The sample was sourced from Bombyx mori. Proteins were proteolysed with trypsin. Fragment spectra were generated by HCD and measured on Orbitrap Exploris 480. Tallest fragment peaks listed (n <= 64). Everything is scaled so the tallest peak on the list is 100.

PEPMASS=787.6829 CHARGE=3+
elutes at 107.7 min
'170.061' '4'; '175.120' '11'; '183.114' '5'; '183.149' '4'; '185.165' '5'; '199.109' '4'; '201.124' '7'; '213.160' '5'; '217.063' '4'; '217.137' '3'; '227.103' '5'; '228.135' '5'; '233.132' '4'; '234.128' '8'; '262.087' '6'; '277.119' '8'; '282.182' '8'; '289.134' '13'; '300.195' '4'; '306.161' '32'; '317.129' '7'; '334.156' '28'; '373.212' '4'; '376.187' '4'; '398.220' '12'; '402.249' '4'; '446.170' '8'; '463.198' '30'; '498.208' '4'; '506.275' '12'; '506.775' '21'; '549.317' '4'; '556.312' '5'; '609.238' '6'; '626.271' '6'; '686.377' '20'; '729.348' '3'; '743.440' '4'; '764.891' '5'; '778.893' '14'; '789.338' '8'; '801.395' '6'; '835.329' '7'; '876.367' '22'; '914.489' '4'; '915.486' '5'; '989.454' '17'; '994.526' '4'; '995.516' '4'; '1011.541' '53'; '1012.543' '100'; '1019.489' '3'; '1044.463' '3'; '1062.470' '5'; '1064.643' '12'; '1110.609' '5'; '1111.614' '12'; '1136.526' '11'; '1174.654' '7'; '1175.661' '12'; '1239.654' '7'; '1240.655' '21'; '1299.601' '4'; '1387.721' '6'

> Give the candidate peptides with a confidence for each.
M(+15.99)NPYSPELNYFLSYQYC(+57.02)R (very high)

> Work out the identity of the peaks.
mz,ion
175.12,y1
262.09,b2
498.21,y3
609.24,b5
626.27,y4
789.34,y5
835.33,b7
876.37,y6
989.45,y7
1044.46,b9-H2O
1062.47,b9
1136.53,y8
1299.60,y9
Further peaks fit a co-eluting peptide: WFEVPLDHFGLGR/2 at m/z 786.90, with b2 334.16, y4 402.25, b3 463.20, y5 549.32, y6 686.38, y8 914.49, y9 1011.54, y10 1110.61, y11 1239.65